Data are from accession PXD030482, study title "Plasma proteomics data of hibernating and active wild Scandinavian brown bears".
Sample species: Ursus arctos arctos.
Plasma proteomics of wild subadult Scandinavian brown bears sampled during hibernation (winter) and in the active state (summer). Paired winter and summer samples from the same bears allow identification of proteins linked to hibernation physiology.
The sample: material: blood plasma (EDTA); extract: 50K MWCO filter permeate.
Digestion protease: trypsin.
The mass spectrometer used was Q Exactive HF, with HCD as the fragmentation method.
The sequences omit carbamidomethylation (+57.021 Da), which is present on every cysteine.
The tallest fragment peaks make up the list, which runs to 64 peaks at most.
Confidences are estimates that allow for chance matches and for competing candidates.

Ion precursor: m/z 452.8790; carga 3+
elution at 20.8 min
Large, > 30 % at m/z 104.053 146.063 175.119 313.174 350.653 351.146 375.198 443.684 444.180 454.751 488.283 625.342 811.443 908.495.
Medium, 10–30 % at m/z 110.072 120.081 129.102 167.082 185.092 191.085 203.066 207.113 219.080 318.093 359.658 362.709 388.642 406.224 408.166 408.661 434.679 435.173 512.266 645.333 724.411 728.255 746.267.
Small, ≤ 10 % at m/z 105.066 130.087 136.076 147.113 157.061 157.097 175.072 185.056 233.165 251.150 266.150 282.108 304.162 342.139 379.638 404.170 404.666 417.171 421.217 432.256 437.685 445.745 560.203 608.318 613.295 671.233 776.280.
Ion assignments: {"175.119": "y1 +R", "304.162": "y2 +E", "375.198": "y3 +A", "488.283": "y4 +L", "625.342": "y5 +H", "313.174": "y5^2+", "724.411": "y6 +V", "362.709": "y6^2+", "811.443": "y7 +S", "406.224": "y7^2+", "908.495": "y8 +P", "454.751": "y8^2+", "512.266": "y9^2+ +D", "613.295": "y11^2+ +SD", "219.080": "b2 +MS", "435.173": "b8^2+", "608.318": "y5-17", "445.745": "y8-18^2+", "191.085": "a2", "157.097": "int(PS-28)", "167.082": "int(PS-18)", "175.072": "int(SD-28)", "185.056": "int(SD-18)", "185.092": "int(PS)", "203.066": "int(SD)", "251.150": "int(HL)", "318.093": "int(SDD)", "421.217": "int(PSVH)", "104.053": "imm. M", "110.072": "imm. H"}
Shortlist:
1. MSDDPSVHLAER, 0.99
Modified residues: none | Molecular formula: C55H89N17O21S | Monoisotopic mass: 1355.6140 Da | Share of listed intensity explained: 60% | Bonds covered: 11 of 11 | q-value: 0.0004 | From protein: Ceruloplasmin (CP, A0A452QU69) | Residues whose order the peaks leave open: none